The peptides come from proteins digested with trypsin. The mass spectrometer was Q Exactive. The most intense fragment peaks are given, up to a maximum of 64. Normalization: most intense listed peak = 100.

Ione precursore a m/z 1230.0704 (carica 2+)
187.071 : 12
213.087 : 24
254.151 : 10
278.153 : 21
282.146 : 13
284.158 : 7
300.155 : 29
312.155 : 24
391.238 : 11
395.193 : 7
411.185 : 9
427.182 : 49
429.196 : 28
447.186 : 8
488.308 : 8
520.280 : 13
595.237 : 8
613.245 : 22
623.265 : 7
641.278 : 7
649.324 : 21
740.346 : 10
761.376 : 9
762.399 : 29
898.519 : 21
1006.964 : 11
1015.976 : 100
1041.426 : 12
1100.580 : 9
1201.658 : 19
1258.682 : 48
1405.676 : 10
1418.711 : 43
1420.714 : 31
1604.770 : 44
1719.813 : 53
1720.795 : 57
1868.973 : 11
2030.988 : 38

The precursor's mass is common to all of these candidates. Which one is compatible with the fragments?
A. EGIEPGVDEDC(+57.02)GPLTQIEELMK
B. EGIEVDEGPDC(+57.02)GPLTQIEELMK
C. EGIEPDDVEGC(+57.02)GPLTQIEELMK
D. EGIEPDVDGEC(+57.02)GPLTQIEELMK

Choose D, EGIEPDVDGEC(+57.02)GPLTQIEELMK. Counting the matched b and y ions gives 13 for A, 13 for B, 15 for C and 17 for D.

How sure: firm, 99%
What each peak is: y2 278.153, y3 391.238, y4 520.280, y5 649.324, y6 762.399, y10 1201.658, y11 1258.682, y12 1418.711, y14 1604.770, y15 1719.813, y18^2 1015.976, b2 187.071, b3 300.155, b4 429.196, b6 641.278, b7 740.346, b10 1041.426, y18-H2O^2 1006.964, b3-H2O 282.146, b4-H2O 411.185, b6-H2O 623.265, internal PD 213.087, internal PDV 312.155, internal PDVD 427.182, internal PDVDGE 613.245